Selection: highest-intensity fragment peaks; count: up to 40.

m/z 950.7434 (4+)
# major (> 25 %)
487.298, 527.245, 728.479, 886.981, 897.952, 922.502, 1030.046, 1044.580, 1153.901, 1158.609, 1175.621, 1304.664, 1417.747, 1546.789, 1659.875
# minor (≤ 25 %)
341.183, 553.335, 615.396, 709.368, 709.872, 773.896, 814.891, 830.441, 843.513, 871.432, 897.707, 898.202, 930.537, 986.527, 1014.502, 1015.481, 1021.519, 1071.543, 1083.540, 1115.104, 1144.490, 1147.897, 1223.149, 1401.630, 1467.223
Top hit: IVKPN[Deamidated]GEKPDEFESGISQALLELEMNSDLKAQLR
Estimated probability: 75%
Other candidates: none
Precursor neutral mass: 3798.944 Da
Ion assignments: 341.18 internal-KPN[Deamidated], 487.30 y4+, 527.25 internal-PN[Deamidated]GEK, 553.34 b5+, 615.40 y5+, 709.37 y12++, 709.87 y12++ isotope, 728.48 y6+, 773.90 y13++, 814.89 b15++, 830.44 y14++, 843.51 y7+, 871.43 b16++, 886.98 y15++, 897.71 y32++++, 897.95 y32++++ isotope, 898.20 y32++++ 2nd isotope, 922.50 y16++, 930.54 y8+, 986.53 y17++, 1014.50 b19++, 1030.05 y18++, 1044.58 y9+, 1115.10 y20++, 1153.90 y31+++, 1158.61 y21++, 1175.62 y10+, 1223.15 y22++, 1304.66 y11+, 1417.75 y12+, 1467.22 y26++, 1546.79 y13+, 1659.88 y14+

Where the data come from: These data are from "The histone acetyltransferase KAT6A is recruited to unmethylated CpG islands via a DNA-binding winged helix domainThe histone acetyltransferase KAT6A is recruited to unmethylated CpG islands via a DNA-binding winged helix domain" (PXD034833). Source organism: Homo sapiens. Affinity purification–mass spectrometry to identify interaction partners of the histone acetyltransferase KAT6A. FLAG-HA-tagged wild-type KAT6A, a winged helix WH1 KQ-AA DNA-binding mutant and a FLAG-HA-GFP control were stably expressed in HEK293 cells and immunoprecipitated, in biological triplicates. The sample: strain: HEK293; material: cells; extract: FLAG immunoprecipitation. Digested with trypsin. Spectra were acquired by HCD fragmentation; the instrument was Q Exactive HF.